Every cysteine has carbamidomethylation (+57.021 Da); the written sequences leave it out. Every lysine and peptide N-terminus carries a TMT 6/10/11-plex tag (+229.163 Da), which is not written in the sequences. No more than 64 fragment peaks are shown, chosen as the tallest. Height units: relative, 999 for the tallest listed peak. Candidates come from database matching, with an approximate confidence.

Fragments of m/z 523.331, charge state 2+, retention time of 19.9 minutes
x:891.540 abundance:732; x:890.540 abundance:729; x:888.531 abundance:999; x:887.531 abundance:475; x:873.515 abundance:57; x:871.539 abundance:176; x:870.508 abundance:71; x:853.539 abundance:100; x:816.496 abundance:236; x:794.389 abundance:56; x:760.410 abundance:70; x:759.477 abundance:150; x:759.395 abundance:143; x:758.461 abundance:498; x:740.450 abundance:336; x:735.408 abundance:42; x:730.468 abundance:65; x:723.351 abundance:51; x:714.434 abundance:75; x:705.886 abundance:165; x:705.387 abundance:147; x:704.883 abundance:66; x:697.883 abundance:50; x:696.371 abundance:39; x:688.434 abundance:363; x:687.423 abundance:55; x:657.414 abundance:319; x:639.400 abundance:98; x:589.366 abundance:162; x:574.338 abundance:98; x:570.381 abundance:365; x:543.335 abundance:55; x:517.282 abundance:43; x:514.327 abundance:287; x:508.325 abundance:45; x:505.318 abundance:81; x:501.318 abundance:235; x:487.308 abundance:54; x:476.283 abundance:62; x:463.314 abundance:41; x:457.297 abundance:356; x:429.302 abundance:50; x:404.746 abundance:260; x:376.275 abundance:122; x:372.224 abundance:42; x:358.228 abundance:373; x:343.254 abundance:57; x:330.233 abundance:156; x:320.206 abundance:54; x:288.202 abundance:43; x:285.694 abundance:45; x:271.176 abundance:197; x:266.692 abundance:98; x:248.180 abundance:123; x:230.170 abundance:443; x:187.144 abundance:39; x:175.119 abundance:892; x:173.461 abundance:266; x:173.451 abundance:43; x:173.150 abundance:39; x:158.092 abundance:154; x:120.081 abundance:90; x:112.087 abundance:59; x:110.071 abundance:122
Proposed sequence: QVLSTLR
Reliability: 99%
Modified residues: only the fixed ones
Explained intensity: 47%
Backbone bonds with an ion: 6 of 6
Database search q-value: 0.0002
From protein: Armadillo repeat-containing protein 6 (ARMC6, Q6NXE6)
Location: 346-352
Taxon: Homo sapiens
Observed mass: 1044.647 Da
Annotated peaks: 112.09 = Imm-R-NH3, 158.09 = y1-NH3, 175.12 = y1, 230.17 = tag ion, 271.18 = y2-NH3, 288.20 = y2, 330.23 = a1, 358.23 = b1, 372.22 = y3-NH3, 429.30 = a2, 457.30 = b2, 476.28 = y4, 514.33 = precursor-H2O++, 570.38 = b3, 589.37 = y5, 639.40 = b4-H2O, 657.41 = b4, 688.43 = y6, 730.47 = a5, 740.45 = b5-H2O, 758.46 = b5, 853.54 = b6-H2O, 871.54 = b6

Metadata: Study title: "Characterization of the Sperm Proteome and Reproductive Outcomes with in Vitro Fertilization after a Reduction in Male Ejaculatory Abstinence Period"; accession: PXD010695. The sample material stems from Homo sapiens. The sample: material: sperm from semen; clinical group: normal. The peptides result from digestion with trypsin. Instrument: Orbitrap Fusion; fragmentation: HCD.